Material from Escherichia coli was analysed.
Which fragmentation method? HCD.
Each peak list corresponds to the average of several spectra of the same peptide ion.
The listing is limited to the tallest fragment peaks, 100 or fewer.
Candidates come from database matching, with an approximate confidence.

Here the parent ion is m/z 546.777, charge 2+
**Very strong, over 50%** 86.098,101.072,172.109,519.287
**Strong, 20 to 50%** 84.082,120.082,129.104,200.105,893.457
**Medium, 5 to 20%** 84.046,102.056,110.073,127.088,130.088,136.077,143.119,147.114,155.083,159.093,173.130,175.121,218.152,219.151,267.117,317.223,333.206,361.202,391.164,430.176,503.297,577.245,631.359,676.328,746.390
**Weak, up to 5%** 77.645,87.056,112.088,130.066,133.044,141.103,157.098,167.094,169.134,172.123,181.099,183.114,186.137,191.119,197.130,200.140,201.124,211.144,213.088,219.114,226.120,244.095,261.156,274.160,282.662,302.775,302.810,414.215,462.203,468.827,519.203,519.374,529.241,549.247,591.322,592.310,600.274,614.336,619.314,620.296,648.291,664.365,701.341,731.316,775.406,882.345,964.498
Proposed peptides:
* [Carbamidomethyl]-AAFDQWVAK (prob. 99%)
Mods: carbamidomethylation on the N-terminus; Theoretical neutral mass: 1091.5400 Da; Species: Escherichia coli; Residues the ladder does not order: none
Matched peaks: 172.109 = a2 | 101.072 = a1 | 129.104 = y1-H2O | 200.105 = b2 | 120.082 = immonium F | 893.457 = y7 | 84.082 = immonium K-NH3 | 147.114 = y1 | 218.152 = y2 | 391.164 = int. FDQ | 130.088 = y1-NH3 | 84.046 = immonium Q-NH3 | 317.223 = y3 | 746.390 = y6 | 159.093 = immonium W | 503.297 = y4 | 631.359 = y5 | 577.245 = int. FDQW | 430.176 = int. DQW | 201.124 = y2-NH3 | 200.140 = y2-H2O | 964.498 = y8 | 614.336 = y5-NH3 | 244.095 = int. DQ | 191.119 = int. AF-CO | 529.241 = int. DQWV | 414.215 = int. QWV | 462.203 = b4 | 219.114 = int. AF